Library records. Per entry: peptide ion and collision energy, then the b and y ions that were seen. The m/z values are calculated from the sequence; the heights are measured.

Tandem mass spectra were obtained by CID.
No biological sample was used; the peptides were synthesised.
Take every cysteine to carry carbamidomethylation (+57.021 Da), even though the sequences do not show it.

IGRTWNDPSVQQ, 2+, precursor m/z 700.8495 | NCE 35
mz 275.1350; rel_int 11.4; annotation y2
mz 327.2139; rel_int 3.7; annotation b3
mz 364.6956; rel_int 0.1; annotation b6 2+
mz 374.2034; rel_int 2.3; annotation y3
mz 422.2090; rel_int 0.1; annotation b7 2+
mz 428.2616; rel_int 1.5; annotation b4
mz 461.2354; rel_int 0.8; annotation y4
mz 470.7354; rel_int 0.3; annotation b8 2+
mz 514.2514; rel_int 0.7; annotation b9 2+
mz 558.2882; rel_int 72.9; annotation y5
mz 563.7856; rel_int 6.7; annotation b10 2+
mz 614.3409; rel_int 10.3; annotation b5
mz 627.8149; rel_int 58.4; annotation b11 2+
mz 644.3074; rel_int 1.6; annotation y11 2+
mz 673.3151; rel_int 11.2; annotation y6
mz 728.3839; rel_int 15.7; annotation b6
mz 787.3581; rel_int 3.6; annotation y7
mz 843.4108; rel_int 100.0; annotation b7
mz 940.4636; rel_int 3.6; annotation b8
mz 973.4374; rel_int 2.1; annotation y8
mz 1027.4956; rel_int 7.8; annotation b9
mz 1074.4851; rel_int 5.3; annotation y9
mz 1126.5640; rel_int 73.4; annotation b10
mz 1230.5862; rel_int 0.2; annotation y10
mz 1254.6226; rel_int 23.5; annotation b11
mz 1287.6077; rel_int 0.3; annotation y11

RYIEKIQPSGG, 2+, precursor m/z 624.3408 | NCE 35
mz 220.0928; rel_int 3.7; annotation y3
mz 317.1456; rel_int 32.6; annotation y4
mz 320.1717; rel_int 0.9; annotation b2
mz 343.6952; rel_int 0.1; annotation y7 2+
mz 345.7003; rel_int 0.2; annotation b5 2+
mz 402.2423; rel_int 0.5; annotation b6 2+
mz 408.2165; rel_int 0.1; annotation y8 2+
mz 433.2558; rel_int 4.1; annotation b3
mz 445.2041; rel_int 3.9; annotation y5
mz 466.2716; rel_int 1.9; annotation b7 2+
mz 514.7980; rel_int 3.9; annotation b8 2+
mz 546.2902; rel_int 0.2; annotation y10 2+
mz 558.2882; rel_int 8.4; annotation y6
mz 558.3140; rel_int 8.4; annotation b9 2+
mz 562.2984; rel_int 11.1; annotation b4
mz 586.8248; rel_int 3.4; annotation b10 2+
mz 686.3832; rel_int 3.4; annotation y7
mz 690.3933; rel_int 9.0; annotation b5
mz 803.4774; rel_int 18.8; annotation b6
mz 815.4258; rel_int 1.3; annotation y8
mz 931.5359; rel_int 100.0; annotation b7
mz 1028.5887; rel_int 0.3; annotation b8
mz 1091.5731; rel_int 2.0; annotation y10
mz 1115.6207; rel_int 0.3; annotation b9
mz 1172.6422; rel_int 0.1; annotation b10

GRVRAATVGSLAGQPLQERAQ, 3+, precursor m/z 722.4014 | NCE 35
mz 214.1299; rel_int 0.6; annotation b2
mz 218.1135; rel_int 0.6; annotation y2
mz 235.1533; rel_int 1.1; annotation b4 2+
mz 252.1323; rel_int 0.2; annotation y4 2+
mz 270.6719; rel_int 0.5; annotation b5 2+
mz 306.1904; rel_int 0.4; annotation b6 2+
mz 313.1983; rel_int 1.1; annotation b3
mz 316.1616; rel_int 0.3; annotation y5 2+
mz 356.7143; rel_int 3.2; annotation b7 2+
mz 372.7036; rel_int 0.4; annotation y6 2+
mz 374.2146; rel_int 7.5; annotation y3
mz 406.2485; rel_int 2.1; annotation b8 2+
mz 421.2299; rel_int 11.1; annotation y7 2+
mz 434.7592; rel_int 2.8; annotation b9 2+
mz 469.2994; rel_int 9.1; annotation b4
mz 478.2752; rel_int 14.7; annotation b10 2+
mz 485.2592; rel_int 1.4; annotation y8 2+
mz 503.2572; rel_int 8.4; annotation y4
mz 513.7700; rel_int 0.9; annotation y9 2+
mz 534.8173; rel_int 15.5; annotation b11 2+
mz 540.3365; rel_int 1.7; annotation b5
mz 549.2885; rel_int 1.3; annotation y10 2+
mz 570.3358; rel_int 19.5; annotation b12 2+
mz 598.8466; rel_int 14.9; annotation b13 2+
mz 605.8306; rel_int 0.6; annotation y11 2+
mz 611.3736; rel_int 0.5; annotation b6
mz 631.3158; rel_int 15.4; annotation y5
mz 649.3466; rel_int 46.2; annotation y12 2+
mz 662.8759; rel_int 100.0; annotation b14 2+
mz 677.8573; rel_int 6.5; annotation y13 2+
mz 711.4022; rel_int 7.0; annotation b15 2+
mz 712.4213; rel_int 3.5; annotation b7
mz 727.3915; rel_int 0.5; annotation y14 2+
mz 744.3999; rel_int 7.2; annotation y6
mz 767.9443; rel_int 10.6; annotation b16 2+
mz 811.4897; rel_int 1.2; annotation b8
mz 813.4339; rel_int 0.8; annotation y16 2+
mz 831.9736; rel_int 13.3; annotation b17 2+
mz 841.4526; rel_int 95.6; annotation y7
mz 868.5112; rel_int 1.3; annotation b9
mz 896.4948; rel_int 21.5; annotation b18 2+
mz 927.0031; rel_int 2.0; annotation y18 2+
mz 955.5432; rel_int 1.7; annotation b10
mz 969.5112; rel_int 6.9; annotation y8
mz 974.5454; rel_int 0.9; annotation b19 2+
mz 976.5372; rel_int 18.1; annotation y19 2+
mz 1026.5327; rel_int 29.7; annotation y9
mz 1054.5878; rel_int 0.8; annotation y20 2+
mz 1068.6272; rel_int 2.0; annotation b11
mz 1097.5698; rel_int 14.1; annotation y10
mz 1139.6643; rel_int 1.9; annotation b12
mz 1196.6858; rel_int 2.6; annotation b13
mz 1210.6538; rel_int 2.0; annotation y11
mz 1297.6859; rel_int 1.0; annotation y12
mz 1324.7444; rel_int 3.0; annotation b14
mz 1354.7074; rel_int 1.4; annotation y13
mz 1453.7758; rel_int 0.6; annotation y14
mz 1554.8235; rel_int 0.3; annotation y15
mz 1625.8606; rel_int 0.4; annotation y16
mz 1696.8977; rel_int 0.3; annotation y17

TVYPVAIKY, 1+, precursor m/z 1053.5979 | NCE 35
mz 310.1761; rel_int 3.8; annotation y2
mz 364.1867; rel_int 2.3; annotation b3
mz 423.2602; rel_int 7.4; annotation y3
mz 461.2395; rel_int 3.3; annotation b4
mz 494.2973; rel_int 20.4; annotation y4
mz 560.3079; rel_int 7.2; annotation b5
mz 593.3657; rel_int 2.0; annotation y5
mz 631.3450; rel_int 54.2; annotation b6
mz 690.4185; rel_int 100.0; annotation y6
mz 744.4291; rel_int 66.0; annotation b7
mz 853.4818; rel_int 68.4; annotation y7
mz 872.5240; rel_int 15.2; annotation b8
mz 952.5502; rel_int 1.2; annotation y8

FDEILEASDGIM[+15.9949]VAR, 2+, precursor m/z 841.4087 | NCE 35
mz 246.1561; rel_int 6.5; annotation y2
mz 263.1026; rel_int 5.7; annotation b2
mz 345.2245; rel_int 12.4; annotation y3
mz 392.1452; rel_int 13.9; annotation b3
mz 468.2344; rel_int 0.6; annotation y9 2+
mz 492.2599; rel_int 54.0; annotation y4
mz 505.2293; rel_int 21.1; annotation b4
mz 589.2977; rel_int 2.1; annotation y11 2+
mz 605.3439; rel_int 8.3; annotation y5
mz 618.3134; rel_int 22.0; annotation b5
mz 662.3654; rel_int 48.6; annotation y6
mz 710.3610; rel_int 7.3; annotation y13 2+
mz 747.3560; rel_int 37.9; annotation b6
mz 777.3923; rel_int 51.8; annotation y7
mz 818.3931; rel_int 61.6; annotation b7
mz 864.4244; rel_int 100.0; annotation y8
mz 905.4251; rel_int 16.6; annotation b8
mz 935.4615; rel_int 85.5; annotation y9
mz 1020.4520; rel_int 22.9; annotation b9
mz 1064.5040; rel_int 78.9; annotation y10
mz 1077.4735; rel_int 10.6; annotation b10
mz 1177.5881; rel_int 53.2; annotation y11
mz 1190.5576; rel_int 41.5; annotation b11
mz 1290.6722; rel_int 7.0; annotation y12
mz 1337.5930; rel_int 14.4; annotation b12
mz 1419.7148; rel_int 2.1; annotation y13
mz 1436.6614; rel_int 23.5; annotation b13
mz 1507.6985; rel_int 23.4; annotation b14
mz 1534.7417; rel_int 0.5; annotation y14

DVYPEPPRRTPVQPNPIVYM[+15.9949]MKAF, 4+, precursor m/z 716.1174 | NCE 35
mz 215.1026; rel_int 1.8; annotation b2
mz 237.1234; rel_int 3.2; annotation y2
mz 322.1508; rel_int 1.5; annotation y5 2+
mz 365.2183; rel_int 3.0; annotation y3
mz 378.1660; rel_int 5.0; annotation b3
mz 403.6824; rel_int 13.1; annotation y6 2+
mz 436.8947; rel_int 0.7; annotation b11 3+
mz 453.2166; rel_int 8.0; annotation y7 2+
mz 469.9175; rel_int 1.0; annotation b12 3+
mz 475.2187; rel_int 1.1; annotation b4
mz 477.7376; rel_int 1.3; annotation b8 2+
mz 496.2588; rel_int 8.3; annotation y4
mz 512.6037; rel_int 2.4; annotation b13 3+
mz 544.9546; rel_int 0.9; annotation b14 3+
mz 558.2850; rel_int 8.6; annotation y9 2+
mz 582.9689; rel_int 22.3; annotation b15 3+
mz 604.2613; rel_int 2.3; annotation b5
mz 606.3120; rel_int 7.0; annotation b10 2+
mz 615.3065; rel_int 27.2; annotation y10 2+
mz 615.3198; rel_int 27.2; annotation b16 3+
mz 636.6672; rel_int 3.7; annotation y16 3+
mz 653.0145; rel_int 26.1; annotation b17 3+
mz 654.8384; rel_int 2.3; annotation b11 2+
mz 688.7009; rel_int 7.3; annotation y17 3+
mz 701.3141; rel_int 6.8; annotation b6
mz 704.3726; rel_int 9.6; annotation b12 2+
mz 727.8622; rel_int 2.0; annotation y12 2+
mz 740.3918; rel_int 12.1; annotation b19 3+
mz 753.4027; rel_int 3.4; annotation y19 3+
mz 768.4019; rel_int 8.1; annotation b13 2+
mz 777.3964; rel_int 4.2; annotation y13 2+
mz 789.4036; rel_int 13.7; annotation b20 3+
mz 796.4169; rel_int 3.3; annotation y20 3+
mz 798.3668; rel_int 1.8; annotation b7
mz 806.3575; rel_int 34.1; annotation y6
mz 825.9227; rel_int 3.3; annotation y14 2+
mz 828.7679; rel_int 15.1; annotation y21 3+
mz 833.0837; rel_int 5.7; annotation b21 3+
mz 873.9497; rel_int 72.6; annotation b15 2+
mz 875.7820; rel_int 30.9; annotation b22 3+
mz 883.1223; rel_int 100.0; annotation y22 3+
mz 905.4260; rel_int 53.0; annotation y7
mz 922.4761; rel_int 5.3; annotation b16 2+
mz 954.4680; rel_int 6.3; annotation b8
mz 954.4971; rel_int 6.3; annotation y16 2+
mz 979.0181; rel_int 45.9; annotation b17 2+
mz 1018.5100; rel_int 2.0; annotation y8
mz 1028.5524; rel_int 33.7; annotation b18 2+
mz 1032.5477; rel_int 0.6; annotation y17 2+
mz 1081.0741; rel_int 0.2; annotation y18 2+
mz 1110.0840; rel_int 1.8; annotation b19 2+
mz 1110.5691; rel_int 4.6; annotation b9
mz 1115.5627; rel_int 2.7; annotation y9
mz 1129.6005; rel_int 0.2; annotation y19 2+
mz 1183.6017; rel_int 4.8; annotation b20 2+
mz 1211.6167; rel_int 0.2; annotation b10
mz 1229.6057; rel_int 0.1; annotation y10
mz 1249.1219; rel_int 9.0; annotation b21 2+
mz 1313.1694; rel_int 0.1; annotation b22 2+

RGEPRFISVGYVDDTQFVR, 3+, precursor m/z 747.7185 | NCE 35
mz 211.1315; rel_int 0.1; annotation y3 2+
mz 214.1299; rel_int 0.5; annotation b2
mz 274.1874; rel_int 1.1; annotation y2
mz 275.1608; rel_int 0.5; annotation y4 2+
mz 298.6668; rel_int 4.7; annotation b5 2+
mz 343.1725; rel_int 19.0; annotation b3
mz 372.2010; rel_int 1.3; annotation b6 2+
mz 383.1981; rel_int 0.8; annotation y6 2+
mz 421.2558; rel_int 2.7; annotation y3
mz 428.7430; rel_int 1.5; annotation b7 2+
mz 440.2252; rel_int 1.7; annotation b4
mz 472.2591; rel_int 3.0; annotation b8 2+
mz 490.2458; rel_int 1.6; annotation y8 2+
mz 521.7933; rel_int 3.0; annotation b9 2+
mz 549.3143; rel_int 3.1; annotation y4
mz 550.3040; rel_int 5.5; annotation b10 2+
mz 596.3263; rel_int 3.0; annotation b5
mz 600.2882; rel_int 1.6; annotation y10 2+
mz 631.8356; rel_int 8.8; annotation b11 2+
mz 649.8224; rel_int 2.9; annotation y11 2+
mz 650.3621; rel_int 56.5; annotation y5
mz 681.3699; rel_int 15.1; annotation b12 2+
mz 693.3384; rel_int 2.4; annotation y12 2+
mz 738.8834; rel_int 23.4; annotation b13 2+
mz 743.3947; rel_int 0.3; annotation b6
mz 765.3890; rel_int 28.0; annotation y6
mz 796.3968; rel_int 53.6; annotation b14 2+
mz 823.4147; rel_int 2.2; annotation y14 2+
mz 846.9207; rel_int 3.9; annotation b15 2+
mz 856.4788; rel_int 2.7; annotation b7
mz 880.4159; rel_int 18.2; annotation y7
mz 901.4652; rel_int 4.5; annotation y15 2+
mz 910.9500; rel_int 18.3; annotation b16 2+
mz 943.5108; rel_int 3.1; annotation b8
mz 949.9916; rel_int 100.0; annotation y16 2+
mz 979.4843; rel_int 20.6; annotation y8
mz 984.4841; rel_int 16.8; annotation b17 2+
mz 1014.5129; rel_int 36.6; annotation y17 2+
mz 1034.0183; rel_int 17.5; annotation b18 2+
mz 1043.0237; rel_int 15.8; annotation y18 2+
mz 1099.6007; rel_int 0.9; annotation b10
mz 1142.5476; rel_int 3.7; annotation y9
mz 1199.5691; rel_int 8.7; annotation y10
mz 1262.6641; rel_int 0.4; annotation b11
mz 1298.6376; rel_int 2.2; annotation y11
mz 1361.7324; rel_int 0.1; annotation b12
mz 1385.6696; rel_int 2.6; annotation y12
mz 1476.7594; rel_int 0.1; annotation b13
mz 1498.7537; rel_int 0.8; annotation y13
mz 1591.7864; rel_int 0.1; annotation b14
mz 1645.8220; rel_int 1.6; annotation y14